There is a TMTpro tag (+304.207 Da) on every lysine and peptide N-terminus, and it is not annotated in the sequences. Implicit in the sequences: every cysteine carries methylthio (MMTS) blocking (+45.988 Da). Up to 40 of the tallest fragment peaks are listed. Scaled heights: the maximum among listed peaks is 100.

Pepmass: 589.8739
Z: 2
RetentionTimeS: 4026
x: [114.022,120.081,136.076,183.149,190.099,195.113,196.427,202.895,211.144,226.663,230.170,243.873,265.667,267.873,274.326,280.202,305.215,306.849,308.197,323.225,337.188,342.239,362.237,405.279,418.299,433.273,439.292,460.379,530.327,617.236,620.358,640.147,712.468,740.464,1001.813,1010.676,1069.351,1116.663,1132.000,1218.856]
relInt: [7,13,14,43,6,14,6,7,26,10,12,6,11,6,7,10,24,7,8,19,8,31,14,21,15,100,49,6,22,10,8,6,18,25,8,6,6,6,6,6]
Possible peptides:
* GAPPLPPIL (confidence 98%)
PTMs: only the fixed ones
Calculated monoisotopic mass: 1177.7395 Da
Precursor mass error: -5.3 ppm
Bonds covered: 5 of 8
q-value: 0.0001
From protein: WAS/WASL-interacting protein family member 2 (WIPF2, Q8TF74)
Location: 431-439
Measured neutral mass: 1177.733 Da
Termini: one end was not made by the enzyme
Order taken from the database: P4-L5, P7-L9
Ion assignments: 183.149 is PL-28 internal; 195.113 is PP internal; 211.144 is PL internal; 305.215 is cleaved tag; 308.197 is PPL internal; 342.239 is y3; 362.237 is b1; 405.279 is a2; 433.273 is b2; 439.292 is y4; 530.327 is b3; 712.468 is a5; 740.464 is b5

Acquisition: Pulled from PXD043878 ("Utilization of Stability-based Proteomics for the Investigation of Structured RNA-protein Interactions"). Organism of origin: Homo sapiens. The sample: strain: LNCaP; material: nuclear lysate. The sample was digested using trypsin. Precursors were fragmented using HCD; instrument: Orbitrap Exploris 480.